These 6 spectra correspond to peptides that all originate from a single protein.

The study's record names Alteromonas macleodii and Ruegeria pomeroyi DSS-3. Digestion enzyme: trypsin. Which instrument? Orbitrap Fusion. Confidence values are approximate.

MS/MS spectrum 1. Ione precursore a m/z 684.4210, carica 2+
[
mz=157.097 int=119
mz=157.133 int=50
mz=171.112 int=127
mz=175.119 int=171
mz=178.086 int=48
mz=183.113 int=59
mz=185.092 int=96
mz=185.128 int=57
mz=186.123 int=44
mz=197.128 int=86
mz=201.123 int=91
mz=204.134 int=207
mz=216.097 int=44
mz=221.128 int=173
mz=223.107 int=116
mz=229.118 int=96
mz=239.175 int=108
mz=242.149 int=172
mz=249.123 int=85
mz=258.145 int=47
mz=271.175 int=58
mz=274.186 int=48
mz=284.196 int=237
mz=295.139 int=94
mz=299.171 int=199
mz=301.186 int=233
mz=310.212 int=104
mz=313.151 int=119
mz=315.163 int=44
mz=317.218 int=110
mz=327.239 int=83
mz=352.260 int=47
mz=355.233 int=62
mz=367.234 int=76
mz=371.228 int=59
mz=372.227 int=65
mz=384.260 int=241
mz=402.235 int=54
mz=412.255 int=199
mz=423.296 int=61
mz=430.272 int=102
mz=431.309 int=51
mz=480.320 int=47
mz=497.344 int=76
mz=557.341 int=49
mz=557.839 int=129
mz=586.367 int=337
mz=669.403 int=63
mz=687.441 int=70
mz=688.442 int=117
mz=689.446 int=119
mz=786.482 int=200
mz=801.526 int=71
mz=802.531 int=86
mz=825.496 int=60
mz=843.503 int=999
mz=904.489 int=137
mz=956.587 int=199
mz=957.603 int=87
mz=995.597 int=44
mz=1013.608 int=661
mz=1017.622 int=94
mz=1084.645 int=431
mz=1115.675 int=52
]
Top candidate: LGIAGLGTVGVGVVR
Confidence in the match: secure
Not ruled out: none
Ion assignments: 157.097 (int VG), 157.133 (int IA-CO), 171.112 (b2), 175.119 (y1), 183.113 (int TV-H2O), 185.128 (int IA), 201.123 (int TV), 242.149 (int GIA), 258.145 (int GTV), 274.186 (y2), 284.196 (b3), 299.171 (int GIAG), 315.163 (int GTVG), 327.239 (a4), 355.233 (b4), 371.228 (int LGTV), 384.260 (a5), 412.255 (b5), 430.272 (y4), 586.367 (y6), 786.482 (y8), 825.496 (y9-H2O), 843.503 (y9), 956.587 (y10), 1013.608 (y11), 1084.645 (y12)

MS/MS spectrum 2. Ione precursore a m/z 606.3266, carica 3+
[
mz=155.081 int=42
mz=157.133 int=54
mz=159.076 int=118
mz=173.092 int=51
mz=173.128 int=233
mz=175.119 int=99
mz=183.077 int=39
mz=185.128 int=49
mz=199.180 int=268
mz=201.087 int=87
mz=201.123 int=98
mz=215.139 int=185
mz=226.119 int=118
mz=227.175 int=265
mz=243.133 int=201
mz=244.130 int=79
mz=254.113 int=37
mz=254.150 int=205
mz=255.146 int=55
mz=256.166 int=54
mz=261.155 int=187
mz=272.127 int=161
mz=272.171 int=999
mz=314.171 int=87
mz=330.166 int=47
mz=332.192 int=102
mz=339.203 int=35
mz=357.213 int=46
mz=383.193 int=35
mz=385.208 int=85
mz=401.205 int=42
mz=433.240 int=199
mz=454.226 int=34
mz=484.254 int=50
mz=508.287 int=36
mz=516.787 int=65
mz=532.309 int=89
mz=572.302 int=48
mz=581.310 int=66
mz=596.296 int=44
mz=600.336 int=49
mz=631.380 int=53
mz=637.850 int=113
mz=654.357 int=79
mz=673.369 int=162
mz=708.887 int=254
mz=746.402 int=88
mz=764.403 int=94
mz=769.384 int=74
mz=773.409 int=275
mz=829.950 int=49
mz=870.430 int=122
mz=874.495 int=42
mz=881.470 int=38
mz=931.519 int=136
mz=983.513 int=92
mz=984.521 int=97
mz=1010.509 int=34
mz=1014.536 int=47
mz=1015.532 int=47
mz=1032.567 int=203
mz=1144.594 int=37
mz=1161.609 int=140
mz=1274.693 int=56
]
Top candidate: ASIEAALETGKDVVTANK
Confidence in the match: secure
Not ruled out: none
Ion assignments: 155.081 (int TA-H2O), 157.133 (int AL-CO), 159.076 (b2), 173.092 (int TA), 173.128 (int SI-CO), 183.077 (int EA-H2O), 185.128 (int AL), 201.087 (int EA), 201.123 (int SI), 215.139 (int IE-CO), 243.133 (int IE), 244.130 (y2-NH3), 254.150 (b3-H2O), 256.166 (int AAL), 261.155 (y2), 314.171 (int IEA), 330.166 (int SIE), 332.192 (y3), 383.193 (b4-H2O), 385.208 (int IEAA), 401.205 (b4), 433.240 (y4), 454.226 (b5-H2O), 516.787 (y10++), 532.309 (y5), 572.302 (y11-H2O++), 581.310 (y11++), 631.380 (y6), 637.850 (y12++), 673.369 (y13++), 708.887 (y14++), 746.402 (y7), 764.403 (y15-H2O++), 773.409 (y15++), 829.950 (y16++), 874.495 (y8), 931.519 (y9), 1015.532 (y10-NH3), 1032.567 (y10), 1161.609 (y11), 1274.693 (y12)
Probably mixed in: LLLTDGLPDPR, charge 2, m/z 605.34; its peaks: 175.119 (y1), 227.175 (b2), 272.171 (y2), 484.254 (y4), 654.357 (y6), 769.384 (y7), 870.430 (y8), 983.513 (y9)

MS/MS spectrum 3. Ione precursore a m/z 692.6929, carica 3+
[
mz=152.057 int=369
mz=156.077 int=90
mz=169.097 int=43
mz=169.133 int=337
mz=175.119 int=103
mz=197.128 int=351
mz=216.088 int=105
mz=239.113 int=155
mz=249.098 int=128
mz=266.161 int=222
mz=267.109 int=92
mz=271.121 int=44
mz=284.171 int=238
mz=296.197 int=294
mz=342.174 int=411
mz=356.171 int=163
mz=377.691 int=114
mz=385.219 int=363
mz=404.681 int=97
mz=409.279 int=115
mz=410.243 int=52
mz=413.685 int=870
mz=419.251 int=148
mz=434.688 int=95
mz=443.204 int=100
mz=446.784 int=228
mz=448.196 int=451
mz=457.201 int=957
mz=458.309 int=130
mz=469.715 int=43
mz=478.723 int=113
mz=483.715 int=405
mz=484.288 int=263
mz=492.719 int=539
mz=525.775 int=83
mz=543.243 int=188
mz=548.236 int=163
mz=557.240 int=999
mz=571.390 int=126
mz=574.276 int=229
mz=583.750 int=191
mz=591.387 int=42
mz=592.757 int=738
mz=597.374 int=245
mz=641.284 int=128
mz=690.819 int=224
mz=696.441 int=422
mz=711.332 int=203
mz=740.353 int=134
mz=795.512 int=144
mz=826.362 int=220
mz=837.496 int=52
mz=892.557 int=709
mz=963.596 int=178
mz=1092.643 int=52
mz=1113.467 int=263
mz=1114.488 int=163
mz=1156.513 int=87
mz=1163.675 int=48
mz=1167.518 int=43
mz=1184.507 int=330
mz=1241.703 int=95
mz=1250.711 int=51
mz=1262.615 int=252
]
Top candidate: MRQTGHDSAEAPVVIVTHK
Confidence in the match: secure
Not ruled out: none
Ion assignments: 169.097 (int AP), 169.133 (int PV-CO), 197.128 (int PV), 239.113 (int TH), 266.161 (y2-H2O), 271.121 (b2-NH3), 284.171 (y2), 296.197 (int PVV), 356.171 (b6++), 385.219 (y3), 404.681 (b7-H2O++), 409.279 (int PVVI), 413.685 (b7++), 446.784 (y8++), 448.196 (b8-H2O++), 457.201 (b8++), 483.715 (b9-H2O++), 484.288 (y4), 492.719 (b9++), 548.236 (b10-H2O++), 557.240 (b10++), 574.276 (b5), 583.750 (b11-H2O++), 592.757 (b11++), 597.374 (y5), 641.284 (b12++), 690.819 (b13++), 696.441 (y6), 711.332 (b6), 740.353 (b14++), 795.512 (y7), 826.362 (b7), 892.557 (y8), 963.596 (y9), 1092.643 (y10), 1113.467 (b10), 1156.513 (a11), 1163.675 (y11), 1184.507 (b11), 1250.711 (y12)

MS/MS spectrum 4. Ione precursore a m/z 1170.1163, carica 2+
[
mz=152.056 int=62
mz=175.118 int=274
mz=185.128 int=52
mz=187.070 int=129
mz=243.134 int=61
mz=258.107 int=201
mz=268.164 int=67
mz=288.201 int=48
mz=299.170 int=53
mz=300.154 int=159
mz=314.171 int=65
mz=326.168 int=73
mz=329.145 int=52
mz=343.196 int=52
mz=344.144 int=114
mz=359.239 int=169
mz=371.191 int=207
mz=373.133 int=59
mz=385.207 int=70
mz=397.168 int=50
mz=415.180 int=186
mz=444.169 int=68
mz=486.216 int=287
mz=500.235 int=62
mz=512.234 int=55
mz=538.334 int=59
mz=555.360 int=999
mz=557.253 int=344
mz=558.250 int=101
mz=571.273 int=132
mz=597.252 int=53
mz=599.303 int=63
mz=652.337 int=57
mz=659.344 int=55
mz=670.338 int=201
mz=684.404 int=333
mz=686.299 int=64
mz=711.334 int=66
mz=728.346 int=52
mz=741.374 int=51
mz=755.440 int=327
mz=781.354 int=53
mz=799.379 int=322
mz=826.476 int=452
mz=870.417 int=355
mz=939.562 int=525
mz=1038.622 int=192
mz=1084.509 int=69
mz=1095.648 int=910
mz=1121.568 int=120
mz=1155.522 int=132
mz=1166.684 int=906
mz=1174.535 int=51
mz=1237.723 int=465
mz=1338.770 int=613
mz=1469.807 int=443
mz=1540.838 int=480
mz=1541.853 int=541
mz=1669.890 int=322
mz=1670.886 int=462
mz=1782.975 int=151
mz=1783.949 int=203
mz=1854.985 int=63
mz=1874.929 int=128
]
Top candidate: ADLDAALEAMTAAGVLAAEPVALR
Confidence in the match: secure
Not ruled out: none
Ion assignments: 175.118 (y1), 185.128 (int AL), 187.070 (b2), 243.134 (int LE), 258.107 (int DAA), 268.164 (int PVA), 288.201 (y2), 299.170 (int AAGV), 300.154 (b3), 314.171 (int ALE), 326.168 (int EPV), 344.144 (int DLD), 359.239 (y3), 371.191 (int LDAA), 385.207 (int AALE), 397.168 (b4-H2O), 415.180 (b4), 486.216 (b5), 538.334 (y5-NH3), 555.360 (y5), 557.253 (b6), 670.338 (b7), 684.404 (y6), 755.440 (y7), 799.379 (b8), 826.476 (y8), 870.417 (b9), 939.562 (y9), 1038.622 (y10), 1095.648 (y11), 1155.522 (b12-H2O), 1166.684 (y12), 1237.723 (y13), 1338.770 (y14), 1469.807 (y15), 1540.838 (y16), 1541.853 (y16 isotope), 1669.890 (y17), 1670.886 (y17 isotope), 1782.975 (y18)

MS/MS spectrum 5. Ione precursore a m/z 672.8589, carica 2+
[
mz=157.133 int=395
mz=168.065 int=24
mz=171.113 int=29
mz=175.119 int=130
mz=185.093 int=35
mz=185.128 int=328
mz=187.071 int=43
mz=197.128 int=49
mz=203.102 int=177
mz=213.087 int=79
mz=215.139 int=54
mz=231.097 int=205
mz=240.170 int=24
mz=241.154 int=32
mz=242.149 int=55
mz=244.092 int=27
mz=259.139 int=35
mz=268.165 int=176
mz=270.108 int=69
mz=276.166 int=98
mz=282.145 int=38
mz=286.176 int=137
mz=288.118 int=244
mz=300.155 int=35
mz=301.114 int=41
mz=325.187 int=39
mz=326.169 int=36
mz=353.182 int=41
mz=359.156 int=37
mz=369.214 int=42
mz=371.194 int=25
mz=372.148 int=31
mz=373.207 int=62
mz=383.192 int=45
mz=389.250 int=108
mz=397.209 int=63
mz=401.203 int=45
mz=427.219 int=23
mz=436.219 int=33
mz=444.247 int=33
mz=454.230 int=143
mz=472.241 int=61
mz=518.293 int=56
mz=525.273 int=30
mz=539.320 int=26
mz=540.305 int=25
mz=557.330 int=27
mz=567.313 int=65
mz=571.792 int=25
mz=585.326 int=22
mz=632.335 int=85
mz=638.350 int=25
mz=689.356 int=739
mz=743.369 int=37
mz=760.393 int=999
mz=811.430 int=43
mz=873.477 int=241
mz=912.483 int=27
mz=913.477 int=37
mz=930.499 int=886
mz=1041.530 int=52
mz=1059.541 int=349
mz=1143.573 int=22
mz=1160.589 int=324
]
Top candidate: ALTEGLAGNEITR
Confidence in the match: secure
Not ruled out: none
Ion assignments: 157.133 (a2), 171.113 (int GL), 175.119 (y1), 185.128 (b2), 187.071 (int EG), 197.128 (int LT-H2O), 203.102 (int TE-CO), 213.087 (int TE-H2O), 215.139 (int LT), 231.097 (int TE), 242.149 (int GLA), 244.092 (int NE), 259.139 (y2-NH3), 268.165 (b3-H2O), 270.108 (int TEG-H2O), 276.166 (y2), 282.145 (int EGL-H2O), 286.176 (b3), 288.118 (int TEG), 300.155 (int EGL), 301.114 (int GNE), 371.194 (int EGLA), 372.148 (int AGNE), 389.250 (y3), 397.209 (b4-H2O), 401.203 (int LTEG), 444.247 (a5), 454.230 (b5-H2O), 472.241 (b5), 518.293 (y4), 557.330 (a6), 567.313 (b6-H2O), 571.792 (y11-H2O++), 585.326 (b6), 632.335 (y5), 638.350 (b7-H2O), 689.356 (y6), 743.369 (y7-NH3), 760.393 (y7), 873.477 (y8), 912.483 (y9-H2O), 913.477 (y9-NH3), 930.499 (y9), 1041.530 (y10-H2O), 1059.541 (y10), 1160.589 (y11)

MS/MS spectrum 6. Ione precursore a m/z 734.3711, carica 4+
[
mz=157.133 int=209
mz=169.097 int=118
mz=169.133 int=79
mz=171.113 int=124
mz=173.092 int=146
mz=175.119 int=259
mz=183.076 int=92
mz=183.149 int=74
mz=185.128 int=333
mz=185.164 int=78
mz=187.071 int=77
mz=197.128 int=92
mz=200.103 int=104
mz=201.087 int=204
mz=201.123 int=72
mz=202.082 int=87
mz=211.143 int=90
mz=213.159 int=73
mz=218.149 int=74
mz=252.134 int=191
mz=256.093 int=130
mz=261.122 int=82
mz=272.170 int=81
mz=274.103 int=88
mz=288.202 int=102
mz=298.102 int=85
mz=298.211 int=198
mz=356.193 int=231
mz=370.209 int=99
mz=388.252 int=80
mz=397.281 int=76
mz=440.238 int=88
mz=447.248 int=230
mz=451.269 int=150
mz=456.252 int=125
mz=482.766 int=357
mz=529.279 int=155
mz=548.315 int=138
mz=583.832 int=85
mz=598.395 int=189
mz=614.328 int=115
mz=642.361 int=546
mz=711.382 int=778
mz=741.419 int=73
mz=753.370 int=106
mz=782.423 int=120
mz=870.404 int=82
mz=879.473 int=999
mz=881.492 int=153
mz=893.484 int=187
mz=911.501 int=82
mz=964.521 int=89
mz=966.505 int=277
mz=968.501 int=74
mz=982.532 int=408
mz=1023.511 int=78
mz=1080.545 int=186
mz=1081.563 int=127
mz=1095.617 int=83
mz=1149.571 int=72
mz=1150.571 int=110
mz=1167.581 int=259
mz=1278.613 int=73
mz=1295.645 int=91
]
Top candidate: LPVFGQPATALAEADSAQSNSPAPYYLR
Confidence in the match: secure
Not ruled out: none
Ion assignments: 157.133 (int AL-CO), 169.097 (int PA), 169.133 (int PV-CO), 173.092 (int AT), 175.119 (y1), 183.076 (int AE-H2O), 183.149 (a2), 185.128 (int AL), 187.071 (int AD), 197.128 (int PV), 200.103 (int AQ), 201.087 (int AE), 202.082 (int SN), 211.143 (b2), 256.093 (int ADS-H2O), 261.122 (int PY), 274.103 (int ADS), 288.202 (y2), 356.193 (y5++), 440.238 (y7++), 451.269 (y3), 529.279 (int PVFGQ), 614.328 (y4), 642.361 (b6), 711.382 (y5), 782.423 (y6), 879.473 (y7), 893.484 (b9-H2O), 911.501 (b9), 964.521 (b10-H2O), 966.505 (y8), 982.532 (b10), 1080.545 (y9), 1095.617 (b11), 1149.571 (y10-H2O), 1167.581 (y10), 1278.613 (y11-NH3), 1295.645 (y11)

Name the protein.
Homoserine dehydrogenase (hom, Q5LSN3, Ruegeria pomeroyi).

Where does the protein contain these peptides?
LGIAGLGTVGVGVVR (7-21), ASIEAALETGKDVVTANK (90-107), ALTEGLAGNEITR (143-155), LPVFGQPATALAEADSAQSNSPAPYYLR (325-352), MRQTGHDSAEAPVVIVTHK (379-397), ADLDAALEAMTAAGVLAAEPVALR (401-424).

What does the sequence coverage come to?
They account for 117 of the protein's 428 residues (27%).